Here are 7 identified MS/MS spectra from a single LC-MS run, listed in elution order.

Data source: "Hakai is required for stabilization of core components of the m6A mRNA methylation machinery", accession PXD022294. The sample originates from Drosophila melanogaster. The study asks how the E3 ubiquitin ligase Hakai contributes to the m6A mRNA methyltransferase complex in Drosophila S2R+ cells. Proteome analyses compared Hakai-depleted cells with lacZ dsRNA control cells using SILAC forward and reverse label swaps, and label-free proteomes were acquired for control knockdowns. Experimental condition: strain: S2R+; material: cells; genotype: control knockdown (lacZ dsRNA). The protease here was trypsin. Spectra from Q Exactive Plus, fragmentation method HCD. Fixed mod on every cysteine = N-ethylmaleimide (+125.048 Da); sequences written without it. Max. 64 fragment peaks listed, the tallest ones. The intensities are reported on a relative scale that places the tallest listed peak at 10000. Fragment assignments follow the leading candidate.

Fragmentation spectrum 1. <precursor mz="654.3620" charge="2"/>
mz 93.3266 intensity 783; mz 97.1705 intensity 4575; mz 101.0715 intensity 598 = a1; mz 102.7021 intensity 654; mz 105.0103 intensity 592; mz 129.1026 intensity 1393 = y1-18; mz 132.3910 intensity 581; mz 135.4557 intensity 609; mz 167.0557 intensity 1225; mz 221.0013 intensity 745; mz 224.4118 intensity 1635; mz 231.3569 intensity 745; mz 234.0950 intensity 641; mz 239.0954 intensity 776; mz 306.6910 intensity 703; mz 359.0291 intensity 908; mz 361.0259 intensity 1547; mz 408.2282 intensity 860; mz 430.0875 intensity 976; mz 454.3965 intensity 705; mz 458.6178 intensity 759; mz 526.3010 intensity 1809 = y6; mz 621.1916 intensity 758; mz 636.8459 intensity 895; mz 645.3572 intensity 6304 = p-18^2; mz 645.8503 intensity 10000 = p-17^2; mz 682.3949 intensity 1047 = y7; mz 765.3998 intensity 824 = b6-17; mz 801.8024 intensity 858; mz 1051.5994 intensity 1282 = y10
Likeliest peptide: QQQQLRPGPAGK (fairly high)
Modified residues: none
Formula: C55H94N20O17
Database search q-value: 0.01
Source protein: Trithorax group protein osa (osa, Q8IN94)
Position in protein: 2521-2532

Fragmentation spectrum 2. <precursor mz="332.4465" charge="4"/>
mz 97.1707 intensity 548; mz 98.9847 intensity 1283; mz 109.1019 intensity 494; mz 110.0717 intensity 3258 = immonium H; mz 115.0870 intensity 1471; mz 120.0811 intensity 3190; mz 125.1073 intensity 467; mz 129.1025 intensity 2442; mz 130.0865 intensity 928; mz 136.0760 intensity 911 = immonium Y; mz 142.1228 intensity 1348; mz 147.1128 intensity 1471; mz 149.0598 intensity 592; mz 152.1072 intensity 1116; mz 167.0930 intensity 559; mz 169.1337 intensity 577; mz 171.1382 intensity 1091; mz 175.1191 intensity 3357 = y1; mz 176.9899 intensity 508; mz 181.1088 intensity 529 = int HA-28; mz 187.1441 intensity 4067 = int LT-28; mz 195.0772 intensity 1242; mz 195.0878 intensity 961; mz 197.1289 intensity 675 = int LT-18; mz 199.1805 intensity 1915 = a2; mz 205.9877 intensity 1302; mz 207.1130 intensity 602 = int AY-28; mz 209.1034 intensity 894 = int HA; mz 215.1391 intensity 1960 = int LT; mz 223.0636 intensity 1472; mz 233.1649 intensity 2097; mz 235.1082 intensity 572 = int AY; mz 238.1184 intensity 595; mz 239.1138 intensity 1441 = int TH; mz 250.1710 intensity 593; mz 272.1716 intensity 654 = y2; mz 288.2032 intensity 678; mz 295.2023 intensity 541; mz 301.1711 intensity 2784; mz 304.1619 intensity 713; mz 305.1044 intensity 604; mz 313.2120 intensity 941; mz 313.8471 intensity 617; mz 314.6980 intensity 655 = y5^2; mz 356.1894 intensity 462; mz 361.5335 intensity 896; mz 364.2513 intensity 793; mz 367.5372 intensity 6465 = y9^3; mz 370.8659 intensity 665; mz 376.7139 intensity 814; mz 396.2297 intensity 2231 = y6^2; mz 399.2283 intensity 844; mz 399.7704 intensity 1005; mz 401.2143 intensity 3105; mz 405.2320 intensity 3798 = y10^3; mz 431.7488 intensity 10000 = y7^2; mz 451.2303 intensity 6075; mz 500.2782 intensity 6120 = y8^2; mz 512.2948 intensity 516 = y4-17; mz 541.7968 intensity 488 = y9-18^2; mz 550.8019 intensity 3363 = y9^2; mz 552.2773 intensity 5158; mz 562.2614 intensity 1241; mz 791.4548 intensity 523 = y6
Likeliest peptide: LLTHAYVTRPR (high)
Modified residues: none
Formula: C60H99N19O15
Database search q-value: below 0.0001

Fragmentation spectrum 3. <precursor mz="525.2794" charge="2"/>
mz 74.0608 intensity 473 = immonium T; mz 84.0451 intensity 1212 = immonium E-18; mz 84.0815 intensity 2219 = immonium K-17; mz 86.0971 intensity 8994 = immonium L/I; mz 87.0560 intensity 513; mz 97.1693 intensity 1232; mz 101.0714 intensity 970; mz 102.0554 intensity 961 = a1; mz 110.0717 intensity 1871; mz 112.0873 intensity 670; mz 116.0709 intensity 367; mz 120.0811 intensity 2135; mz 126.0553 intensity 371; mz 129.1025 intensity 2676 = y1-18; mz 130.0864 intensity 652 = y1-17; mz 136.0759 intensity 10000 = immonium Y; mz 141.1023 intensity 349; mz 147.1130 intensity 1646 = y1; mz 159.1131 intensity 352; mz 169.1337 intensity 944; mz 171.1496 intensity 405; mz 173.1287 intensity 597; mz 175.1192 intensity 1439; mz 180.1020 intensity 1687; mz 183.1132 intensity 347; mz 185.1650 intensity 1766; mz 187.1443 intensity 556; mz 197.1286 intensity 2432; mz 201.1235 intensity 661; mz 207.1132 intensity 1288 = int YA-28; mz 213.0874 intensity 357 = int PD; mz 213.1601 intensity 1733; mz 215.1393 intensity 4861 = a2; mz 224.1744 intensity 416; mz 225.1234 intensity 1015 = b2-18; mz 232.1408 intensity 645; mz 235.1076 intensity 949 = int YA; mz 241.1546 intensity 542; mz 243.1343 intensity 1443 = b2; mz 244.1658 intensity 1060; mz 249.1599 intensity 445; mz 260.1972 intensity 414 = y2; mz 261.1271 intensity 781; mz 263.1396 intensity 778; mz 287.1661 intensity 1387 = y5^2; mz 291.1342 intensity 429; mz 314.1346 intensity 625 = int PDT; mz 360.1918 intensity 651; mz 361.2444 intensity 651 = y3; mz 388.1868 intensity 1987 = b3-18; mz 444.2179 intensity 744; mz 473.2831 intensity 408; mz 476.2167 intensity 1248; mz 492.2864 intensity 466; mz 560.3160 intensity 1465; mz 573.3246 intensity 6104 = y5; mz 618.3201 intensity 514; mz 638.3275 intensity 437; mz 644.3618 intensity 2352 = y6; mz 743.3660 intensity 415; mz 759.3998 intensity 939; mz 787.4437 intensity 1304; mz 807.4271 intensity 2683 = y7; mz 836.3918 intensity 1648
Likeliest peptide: ELYAPDTIK (high)
Modified residues: none
Formula: C48H76N10O16
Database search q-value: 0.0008
Source protein: Myosin heavy chain 95F (jar, Q01989)
Position in protein: 105-113

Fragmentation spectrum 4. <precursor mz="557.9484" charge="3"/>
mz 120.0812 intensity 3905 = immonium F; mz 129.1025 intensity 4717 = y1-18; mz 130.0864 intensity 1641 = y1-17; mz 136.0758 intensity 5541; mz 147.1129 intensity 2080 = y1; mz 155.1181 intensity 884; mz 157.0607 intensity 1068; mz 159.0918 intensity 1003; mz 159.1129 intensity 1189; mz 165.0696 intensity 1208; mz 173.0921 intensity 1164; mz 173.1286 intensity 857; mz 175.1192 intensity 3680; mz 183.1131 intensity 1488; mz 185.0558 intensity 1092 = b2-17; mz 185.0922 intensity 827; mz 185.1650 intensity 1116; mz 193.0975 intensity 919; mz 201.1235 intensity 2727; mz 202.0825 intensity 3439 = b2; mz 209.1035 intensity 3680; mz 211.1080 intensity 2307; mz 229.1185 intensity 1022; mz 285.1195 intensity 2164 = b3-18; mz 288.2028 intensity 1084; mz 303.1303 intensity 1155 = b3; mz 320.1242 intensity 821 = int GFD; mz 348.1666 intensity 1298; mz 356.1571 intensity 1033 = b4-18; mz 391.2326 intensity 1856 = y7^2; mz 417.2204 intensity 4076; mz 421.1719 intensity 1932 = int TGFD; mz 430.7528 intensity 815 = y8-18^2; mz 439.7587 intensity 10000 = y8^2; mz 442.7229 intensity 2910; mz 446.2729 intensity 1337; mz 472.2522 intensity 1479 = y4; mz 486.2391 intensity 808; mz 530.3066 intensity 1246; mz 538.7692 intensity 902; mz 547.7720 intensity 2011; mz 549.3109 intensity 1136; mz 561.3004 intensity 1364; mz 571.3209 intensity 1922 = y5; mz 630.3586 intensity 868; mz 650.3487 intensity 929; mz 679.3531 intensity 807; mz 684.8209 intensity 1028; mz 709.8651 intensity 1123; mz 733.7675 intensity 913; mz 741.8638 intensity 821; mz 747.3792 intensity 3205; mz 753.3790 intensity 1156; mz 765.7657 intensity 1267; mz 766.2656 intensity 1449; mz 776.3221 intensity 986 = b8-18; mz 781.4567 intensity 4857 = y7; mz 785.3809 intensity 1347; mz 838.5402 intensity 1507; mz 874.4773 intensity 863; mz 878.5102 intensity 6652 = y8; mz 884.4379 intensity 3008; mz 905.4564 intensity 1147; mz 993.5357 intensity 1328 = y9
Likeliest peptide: SNTATGFDPPIVSHTK (high)
Modified residues: none
Formula: C73H114N20O25
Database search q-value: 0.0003
Source protein: SD03094p (mop, Q960G3)
Position in protein: 1257-1272

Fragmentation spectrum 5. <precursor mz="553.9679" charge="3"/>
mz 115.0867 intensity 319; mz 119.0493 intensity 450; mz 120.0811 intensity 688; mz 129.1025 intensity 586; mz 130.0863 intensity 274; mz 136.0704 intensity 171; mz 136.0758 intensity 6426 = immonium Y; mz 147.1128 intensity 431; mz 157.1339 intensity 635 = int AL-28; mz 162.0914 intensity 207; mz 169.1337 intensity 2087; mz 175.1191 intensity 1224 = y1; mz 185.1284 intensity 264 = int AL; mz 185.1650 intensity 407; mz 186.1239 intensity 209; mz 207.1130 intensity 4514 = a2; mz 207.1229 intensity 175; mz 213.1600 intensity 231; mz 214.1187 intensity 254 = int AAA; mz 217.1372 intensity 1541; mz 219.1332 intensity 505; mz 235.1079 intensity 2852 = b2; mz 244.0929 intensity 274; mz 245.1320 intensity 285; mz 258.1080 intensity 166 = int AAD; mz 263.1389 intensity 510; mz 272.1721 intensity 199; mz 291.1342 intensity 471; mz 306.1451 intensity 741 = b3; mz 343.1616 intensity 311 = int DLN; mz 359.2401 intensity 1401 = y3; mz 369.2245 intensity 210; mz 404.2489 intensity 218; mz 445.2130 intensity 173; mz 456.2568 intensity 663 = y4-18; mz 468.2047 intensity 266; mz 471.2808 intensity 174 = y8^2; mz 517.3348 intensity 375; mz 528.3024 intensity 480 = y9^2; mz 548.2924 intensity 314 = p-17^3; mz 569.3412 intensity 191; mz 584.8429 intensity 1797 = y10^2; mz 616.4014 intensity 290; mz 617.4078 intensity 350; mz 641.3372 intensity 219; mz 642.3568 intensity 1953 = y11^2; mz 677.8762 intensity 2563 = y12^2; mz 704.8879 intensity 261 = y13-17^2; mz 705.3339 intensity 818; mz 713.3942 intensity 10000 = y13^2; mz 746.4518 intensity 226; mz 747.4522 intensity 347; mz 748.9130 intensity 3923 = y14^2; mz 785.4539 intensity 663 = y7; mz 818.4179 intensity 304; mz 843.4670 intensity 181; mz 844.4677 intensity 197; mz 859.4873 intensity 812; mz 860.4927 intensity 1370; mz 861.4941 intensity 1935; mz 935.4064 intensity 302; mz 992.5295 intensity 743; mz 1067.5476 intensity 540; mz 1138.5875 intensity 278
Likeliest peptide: YAAADLNRPLTDALR (high)
Modified residues: none
Formula: C72H118N22O23
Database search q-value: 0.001
Source protein: Vacuolar protein sorting-associated protein 54 (scat, Q9VLC0)
Position in protein: 421-435

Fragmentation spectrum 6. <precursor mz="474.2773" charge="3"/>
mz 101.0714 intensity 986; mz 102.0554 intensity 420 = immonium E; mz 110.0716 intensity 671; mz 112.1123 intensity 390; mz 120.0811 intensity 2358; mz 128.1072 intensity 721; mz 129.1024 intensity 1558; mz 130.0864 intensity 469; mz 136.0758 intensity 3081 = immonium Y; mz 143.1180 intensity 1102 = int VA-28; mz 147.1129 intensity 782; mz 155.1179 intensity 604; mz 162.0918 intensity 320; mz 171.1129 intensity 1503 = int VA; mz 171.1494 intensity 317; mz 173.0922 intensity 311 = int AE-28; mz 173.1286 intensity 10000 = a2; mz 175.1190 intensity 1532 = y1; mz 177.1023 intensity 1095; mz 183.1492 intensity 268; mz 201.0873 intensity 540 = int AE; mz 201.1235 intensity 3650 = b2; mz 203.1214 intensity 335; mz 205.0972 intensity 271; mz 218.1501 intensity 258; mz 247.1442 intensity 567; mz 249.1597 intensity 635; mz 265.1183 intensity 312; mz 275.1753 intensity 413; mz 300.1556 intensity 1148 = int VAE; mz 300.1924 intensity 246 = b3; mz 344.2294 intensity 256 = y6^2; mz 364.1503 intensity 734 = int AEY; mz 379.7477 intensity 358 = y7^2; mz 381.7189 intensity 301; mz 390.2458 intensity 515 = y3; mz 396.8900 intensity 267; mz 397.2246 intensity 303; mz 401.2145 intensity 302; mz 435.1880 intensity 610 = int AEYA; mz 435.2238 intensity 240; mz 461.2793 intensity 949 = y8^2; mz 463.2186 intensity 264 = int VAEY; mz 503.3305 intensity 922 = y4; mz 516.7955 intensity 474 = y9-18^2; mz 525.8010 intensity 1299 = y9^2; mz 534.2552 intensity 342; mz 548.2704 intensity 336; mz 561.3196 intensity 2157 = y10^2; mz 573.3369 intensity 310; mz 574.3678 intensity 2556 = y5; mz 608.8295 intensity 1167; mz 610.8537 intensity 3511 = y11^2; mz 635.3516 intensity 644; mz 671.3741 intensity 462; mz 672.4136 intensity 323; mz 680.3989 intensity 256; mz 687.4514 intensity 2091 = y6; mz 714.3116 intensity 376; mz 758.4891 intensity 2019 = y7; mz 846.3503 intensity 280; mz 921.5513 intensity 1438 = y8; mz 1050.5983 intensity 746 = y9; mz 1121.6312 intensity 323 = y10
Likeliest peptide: TVVAEYAIALSKR (high)
Modified residues: none
Formula: C64H109N17O19
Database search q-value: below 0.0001
Source protein: Putative helicase Ski2 (tst, Q9BI21)
Position in protein: 291-303

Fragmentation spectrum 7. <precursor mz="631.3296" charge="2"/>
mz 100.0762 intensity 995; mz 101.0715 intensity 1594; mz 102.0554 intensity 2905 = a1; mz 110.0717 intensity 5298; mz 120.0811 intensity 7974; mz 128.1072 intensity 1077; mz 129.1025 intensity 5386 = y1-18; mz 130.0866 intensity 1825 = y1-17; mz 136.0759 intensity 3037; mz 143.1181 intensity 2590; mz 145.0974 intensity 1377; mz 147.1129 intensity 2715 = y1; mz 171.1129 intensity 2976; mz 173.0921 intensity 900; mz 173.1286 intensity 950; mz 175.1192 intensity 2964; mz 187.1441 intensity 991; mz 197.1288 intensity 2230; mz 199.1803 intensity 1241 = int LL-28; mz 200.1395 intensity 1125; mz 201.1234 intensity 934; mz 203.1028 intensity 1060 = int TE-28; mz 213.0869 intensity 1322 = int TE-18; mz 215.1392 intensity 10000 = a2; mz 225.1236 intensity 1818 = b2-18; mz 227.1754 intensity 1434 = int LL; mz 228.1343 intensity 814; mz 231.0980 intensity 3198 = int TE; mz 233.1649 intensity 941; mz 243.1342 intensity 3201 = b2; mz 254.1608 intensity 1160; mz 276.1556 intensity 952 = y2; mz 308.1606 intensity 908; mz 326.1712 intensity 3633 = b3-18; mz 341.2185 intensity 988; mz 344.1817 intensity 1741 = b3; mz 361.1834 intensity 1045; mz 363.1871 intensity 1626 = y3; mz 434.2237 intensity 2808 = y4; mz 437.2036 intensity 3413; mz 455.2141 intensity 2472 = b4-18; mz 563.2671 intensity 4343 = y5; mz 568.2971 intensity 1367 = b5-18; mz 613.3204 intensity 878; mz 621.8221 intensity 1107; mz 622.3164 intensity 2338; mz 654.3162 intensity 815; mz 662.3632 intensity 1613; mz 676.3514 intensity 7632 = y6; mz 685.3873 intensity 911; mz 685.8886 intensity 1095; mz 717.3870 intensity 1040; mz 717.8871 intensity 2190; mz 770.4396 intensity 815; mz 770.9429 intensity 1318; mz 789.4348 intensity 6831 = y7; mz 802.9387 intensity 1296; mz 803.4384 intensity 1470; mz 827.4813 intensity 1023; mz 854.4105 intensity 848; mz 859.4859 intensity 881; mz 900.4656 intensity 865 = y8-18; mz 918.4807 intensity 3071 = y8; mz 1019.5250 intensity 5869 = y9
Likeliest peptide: ELTELLEASEK (high)
Modified residues: none
Formula: C54H92N12O22
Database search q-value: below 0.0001